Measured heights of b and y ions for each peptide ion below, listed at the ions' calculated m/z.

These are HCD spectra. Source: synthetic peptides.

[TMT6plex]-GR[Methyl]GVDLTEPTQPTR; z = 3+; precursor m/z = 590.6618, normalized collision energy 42
175.119,"180" <y1>
229.158,"30" <b2 2+>
257.669,"30" <b3 2+>
276.167,"10" <y2>
287.192,"20" <b1>
307.203,"30" <b4 2+>
350.193,"40" <y6 2+>
364.716,"1000" <b5 2+>
373.219,"180" <y3>
421.258,"70" <b6 2+>
471.782,"90" <b7 2+>
501.278,"70" <y4>
536.303,"280" <b8 2+>
584.830,"50" <b9 2+>
602.326,"130" <y5>
635.354,"50" <b10 2+>
699.378,"550" <y6>
728.425,"110" <b5>
798.433,"20" <b13 2+>
828.421,"70" <y7>
841.509,"20" <b6>
929.469,"80" <y8>
942.557,"30" <b7>
1042.553,"150" <y9>
1071.600,"70" <b8>
1157.580,"10" <y10>
1313.670,"20" <y12>

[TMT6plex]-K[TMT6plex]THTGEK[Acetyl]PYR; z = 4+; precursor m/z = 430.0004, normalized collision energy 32
175.119,"250" <y1>
218.121,"110" <y3 2+>
275.850,"60" <b3 3+>
328.539,"80" <b5 3+>
338.182,"110" <y2>
344.742,"120" <b2 2+>
371.554,"50" <b6 3+>
413.271,"440" <b3 2+>
428.255,"70" <b7 3+>
435.235,"1000" <y3>
492.306,"80" <b5 2+>
556.827,"340" <b6 2+>
605.341,"210" <y4>
734.383,"80" <y5>
791.405,"160" <y6>

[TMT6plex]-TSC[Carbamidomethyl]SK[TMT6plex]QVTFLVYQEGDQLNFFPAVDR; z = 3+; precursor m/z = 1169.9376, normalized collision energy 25
557.304,"800" <y5>
704.373,"400" <y6>
749.410,"200" <b9 2+>
805.952,"600" <b10 2+>
855.487,"1000" <b11 2+>
937.018,"400" <b12 2+>
965.484,"200" <y8>
1001.048,"400" <b13 2+>
1065.569,"600" <b14 2+>
1151.593,"600" <b16 2+>
1206.627,"200" <y10>
1215.622,"200" <b17 2+>
1272.164,"400" <b18 2+>
1378.675,"200" <y12>
1402.720,"200" <b20 2+>
1476.254,"400" <b21 2+>